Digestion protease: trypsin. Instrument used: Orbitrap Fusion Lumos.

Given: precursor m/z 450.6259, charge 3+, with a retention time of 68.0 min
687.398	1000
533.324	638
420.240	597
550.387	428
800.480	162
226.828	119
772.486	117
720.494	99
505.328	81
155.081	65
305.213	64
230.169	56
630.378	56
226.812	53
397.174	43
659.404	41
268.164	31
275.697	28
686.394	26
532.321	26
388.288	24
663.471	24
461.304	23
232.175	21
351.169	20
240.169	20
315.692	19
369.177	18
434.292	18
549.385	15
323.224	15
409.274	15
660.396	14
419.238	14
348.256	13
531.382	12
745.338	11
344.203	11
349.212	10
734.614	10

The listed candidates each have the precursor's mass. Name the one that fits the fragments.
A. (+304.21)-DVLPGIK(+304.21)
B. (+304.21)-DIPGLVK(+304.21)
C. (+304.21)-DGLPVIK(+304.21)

Result: B, (+304.21)-DIPGLVK(+304.21).

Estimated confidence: near certain
Peaks accounted for:
m/z 155.08: internal PG
m/z 268.16: internal IPG
m/z 275.70: y2++
m/z 305.21: tag ion
m/z 409.27: y5++
m/z 420.24: b1+
m/z 434.29: y1-NH3+
m/z 505.33: a2+
m/z 533.32: b2+
m/z 550.39: y2+
m/z 630.38: b3+
m/z 659.40: a4+
m/z 663.47: y3+
m/z 687.40: b4+
m/z 720.49: y4+
m/z 772.49: a5+
m/z 800.48: b5+